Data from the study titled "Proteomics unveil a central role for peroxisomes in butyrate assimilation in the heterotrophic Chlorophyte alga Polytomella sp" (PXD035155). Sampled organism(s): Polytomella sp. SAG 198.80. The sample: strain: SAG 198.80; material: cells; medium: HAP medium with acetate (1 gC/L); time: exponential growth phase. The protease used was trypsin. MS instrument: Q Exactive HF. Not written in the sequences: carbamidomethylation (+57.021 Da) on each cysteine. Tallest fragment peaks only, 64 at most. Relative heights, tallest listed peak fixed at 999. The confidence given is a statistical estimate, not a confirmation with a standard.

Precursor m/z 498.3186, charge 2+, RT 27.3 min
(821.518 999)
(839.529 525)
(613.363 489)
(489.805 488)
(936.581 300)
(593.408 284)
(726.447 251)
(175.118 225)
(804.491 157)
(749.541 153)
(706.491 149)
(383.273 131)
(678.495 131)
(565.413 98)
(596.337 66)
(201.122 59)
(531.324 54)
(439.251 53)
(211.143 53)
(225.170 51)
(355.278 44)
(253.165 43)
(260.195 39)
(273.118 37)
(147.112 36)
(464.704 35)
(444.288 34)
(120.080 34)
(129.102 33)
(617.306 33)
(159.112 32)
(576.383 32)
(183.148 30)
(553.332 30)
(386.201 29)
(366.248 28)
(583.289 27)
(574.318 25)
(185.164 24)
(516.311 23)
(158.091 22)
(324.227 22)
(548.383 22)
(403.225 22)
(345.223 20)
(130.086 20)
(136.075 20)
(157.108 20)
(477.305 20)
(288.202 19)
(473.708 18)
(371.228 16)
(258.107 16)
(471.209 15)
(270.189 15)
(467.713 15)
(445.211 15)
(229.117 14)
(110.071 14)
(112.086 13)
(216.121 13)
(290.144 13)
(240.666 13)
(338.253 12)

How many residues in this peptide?
The peptide has 8 residues.

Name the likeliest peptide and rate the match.
RLIPLLDR
ID confidence: secure

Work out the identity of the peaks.
821.518 -> b7+, 839.529 -> y7+, 613.363 -> y5+, 489.805 -> p-NH3++, 593.408 -> b5+, 726.447 -> y6+, 175.118 -> y1+, 804.491 -> b7-NH3+, 706.491 -> b6+, 383.273 -> b3+, 678.495 -> a6+, 565.413 -> a5+, 596.337 -> y5-NH3+, 201.122 -> internal-LD-CO, 439.251 -> internal-PLLD, 211.143 -> internal-IP, 355.278 -> a3+, 253.165 -> b2-NH3+, 273.118 -> y2-NH3+, 576.383 -> b5-NH3+, 183.148 -> internal-IP-CO, 386.201 -> y3-NH3+, 366.248 -> b3-NH3+, 516.311 -> y4+, 158.091 -> y1-NH3+, 324.227 -> internal-LIP, 403.225 -> y3+, 157.108 -> y1-H2O+, 288.202 -> b5-H2O++, 270.189 -> b2+, 229.117 -> internal-LD, 112.086 -> imm R-NH3, 290.144 -> y2+, 240.666 -> b4++

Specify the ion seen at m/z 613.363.
Peak m/z 613.363 -> y5+: the last 5 residues (PLLDR), charge 1+.

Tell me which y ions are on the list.
y1, y2, y3, y4, y5, y6 and y7.